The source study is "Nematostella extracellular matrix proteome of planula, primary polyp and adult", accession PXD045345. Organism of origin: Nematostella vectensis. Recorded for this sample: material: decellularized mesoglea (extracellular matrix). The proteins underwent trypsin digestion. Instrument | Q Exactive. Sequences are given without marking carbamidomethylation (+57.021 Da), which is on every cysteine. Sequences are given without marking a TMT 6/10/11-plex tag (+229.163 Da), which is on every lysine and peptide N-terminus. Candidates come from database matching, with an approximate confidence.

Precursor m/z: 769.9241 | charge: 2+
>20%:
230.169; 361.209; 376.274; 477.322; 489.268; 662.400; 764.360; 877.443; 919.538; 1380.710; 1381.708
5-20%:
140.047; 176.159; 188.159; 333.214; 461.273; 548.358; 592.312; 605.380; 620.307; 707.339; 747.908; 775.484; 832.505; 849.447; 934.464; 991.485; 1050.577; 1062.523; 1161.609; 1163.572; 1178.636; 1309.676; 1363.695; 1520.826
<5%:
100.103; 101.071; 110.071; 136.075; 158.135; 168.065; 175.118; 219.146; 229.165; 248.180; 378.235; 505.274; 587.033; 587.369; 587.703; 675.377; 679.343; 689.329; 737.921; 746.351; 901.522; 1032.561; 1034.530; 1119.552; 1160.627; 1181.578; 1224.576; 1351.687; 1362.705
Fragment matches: imm Q (101.071) | tag ion (230.169) | a(1) (333.214) | b(1) (361.209) | y(1) (376.274) | a(2) (461.273) | y(2) (477.322) | b(2) (489.268) | y(3) (548.358) | y(4)-H2O (587.369) | a(3) (592.312) | y(4) (605.380) | b(3) (620.307) | y(5) (662.400) | a(4) (679.343) | b(4)-H2O (689.329) | b(4) (707.339) | b(5)-H2O (746.351) | b(5) (764.360) | y(6) (775.484) | y(7) (832.505) | a(6) (849.447) | b(6) (877.443) | y(8)-H2O (901.522) | y(8) (919.538) | b(7) (934.464) | b(8) (991.485) | y(9)-H2O (1032.561) | a(9) (1034.530) | y(9) (1050.577) | b(9) (1062.523) | y(10)-H2O (1160.627) | y(10)-NH3 (1161.609) | b(10) (1163.572) | y(10) (1178.636)
Proposed sequence: MQMSGIGGATK
Confidence in the match: very strong, 99%
Mass error: -1.7 ppm
Bond coverage: 10 of 10
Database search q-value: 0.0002
Protein match: Mitochondrial 2-oxoglutarate/malate carrier protein (NEMVEDRAFT_v1g239058, A7RL59)
Location: 38-48
Organism: Nematostella vectensis
Order not shown by the fragments: none